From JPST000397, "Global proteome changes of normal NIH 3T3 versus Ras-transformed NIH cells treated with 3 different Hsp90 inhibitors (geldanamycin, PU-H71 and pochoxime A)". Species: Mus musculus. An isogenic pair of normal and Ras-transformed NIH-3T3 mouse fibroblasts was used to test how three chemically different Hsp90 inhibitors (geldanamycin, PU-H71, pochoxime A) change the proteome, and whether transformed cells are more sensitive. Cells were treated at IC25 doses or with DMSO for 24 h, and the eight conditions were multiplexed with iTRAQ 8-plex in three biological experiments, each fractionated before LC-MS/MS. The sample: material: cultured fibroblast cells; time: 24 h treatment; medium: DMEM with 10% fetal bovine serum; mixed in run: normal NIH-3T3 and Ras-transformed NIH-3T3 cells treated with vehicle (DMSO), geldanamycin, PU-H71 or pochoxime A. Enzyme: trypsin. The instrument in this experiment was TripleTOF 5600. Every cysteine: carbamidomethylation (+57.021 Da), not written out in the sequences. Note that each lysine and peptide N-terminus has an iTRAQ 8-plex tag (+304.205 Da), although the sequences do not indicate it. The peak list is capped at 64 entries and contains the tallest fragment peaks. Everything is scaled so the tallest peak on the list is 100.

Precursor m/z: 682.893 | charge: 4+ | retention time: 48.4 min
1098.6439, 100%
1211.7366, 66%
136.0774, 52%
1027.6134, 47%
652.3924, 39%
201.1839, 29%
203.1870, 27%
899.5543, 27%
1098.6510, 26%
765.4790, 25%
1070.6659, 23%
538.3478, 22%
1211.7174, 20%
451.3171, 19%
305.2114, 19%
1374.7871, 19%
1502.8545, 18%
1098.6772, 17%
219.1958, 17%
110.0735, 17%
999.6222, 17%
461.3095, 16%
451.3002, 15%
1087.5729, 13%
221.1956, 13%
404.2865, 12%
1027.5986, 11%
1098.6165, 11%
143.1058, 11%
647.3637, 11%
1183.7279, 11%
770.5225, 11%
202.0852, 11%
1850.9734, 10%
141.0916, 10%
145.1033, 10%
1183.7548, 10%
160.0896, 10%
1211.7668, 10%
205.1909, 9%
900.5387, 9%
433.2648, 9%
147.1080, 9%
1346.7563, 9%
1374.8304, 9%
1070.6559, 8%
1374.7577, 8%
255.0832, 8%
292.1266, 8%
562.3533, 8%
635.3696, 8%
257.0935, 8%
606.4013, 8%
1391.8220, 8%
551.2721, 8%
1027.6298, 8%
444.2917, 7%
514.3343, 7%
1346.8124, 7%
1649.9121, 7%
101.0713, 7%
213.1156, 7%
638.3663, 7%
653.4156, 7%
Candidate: RPIVEQALYQFSNLLNSK (almost certain, 99%)
Mods: only the fixed ones | Formula: C110[13C]14H202N32[15N]2O34 | Monoisotopic mass: 2727.5533 Da | Bond coverage: 14 of 17 | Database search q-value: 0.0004 | Precursor neutral mass: 2727.543 Da | Order taken from the database: P2-V4, S12-N13
Peak identities: y1 (451.3171); y2 (538.3478); y3 (652.3924); y4 (765.4790); b1 (461.3095); b4 (770.5225); b5 (899.5543); b6 (1027.6134); b7 (1098.6510); b8 (1211.7366); b9 (1374.7871); b10 (1502.8545); b11 (1649.9121); b13 (1850.9734); y3-NH3 (635.3696); b16-NH3²⁺ (1087.5729); a6 (999.6222); a7 (1070.6559); immonium Q (101.0713); immonium Y (136.0774); cleaved tag (305.2114)